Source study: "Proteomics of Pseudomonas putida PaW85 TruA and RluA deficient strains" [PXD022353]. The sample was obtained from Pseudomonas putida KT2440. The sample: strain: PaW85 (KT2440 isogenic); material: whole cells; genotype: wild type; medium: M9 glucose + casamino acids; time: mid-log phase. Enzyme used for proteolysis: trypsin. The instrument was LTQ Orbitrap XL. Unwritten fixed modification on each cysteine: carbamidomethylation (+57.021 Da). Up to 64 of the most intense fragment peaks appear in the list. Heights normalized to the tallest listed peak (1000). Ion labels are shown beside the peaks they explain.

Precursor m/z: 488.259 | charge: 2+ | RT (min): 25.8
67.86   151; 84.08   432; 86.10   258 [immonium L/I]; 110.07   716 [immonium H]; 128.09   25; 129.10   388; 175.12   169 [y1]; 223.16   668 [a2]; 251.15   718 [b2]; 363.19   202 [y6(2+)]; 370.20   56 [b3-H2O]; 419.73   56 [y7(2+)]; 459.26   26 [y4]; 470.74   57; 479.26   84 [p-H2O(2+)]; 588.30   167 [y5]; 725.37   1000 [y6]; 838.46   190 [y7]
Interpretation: HLHEQGVR - high, 99%
PTMs: none
Theoretical neutral mass: 974.5046 Da
Cleavages seen: 5 of 7
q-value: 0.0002
Protein: Glutamyl-tRNA reductase (hemA, Q88PW6)
Location: 198-205
Species: Pseudomonas putida
Measured neutral mass: 974.503 Da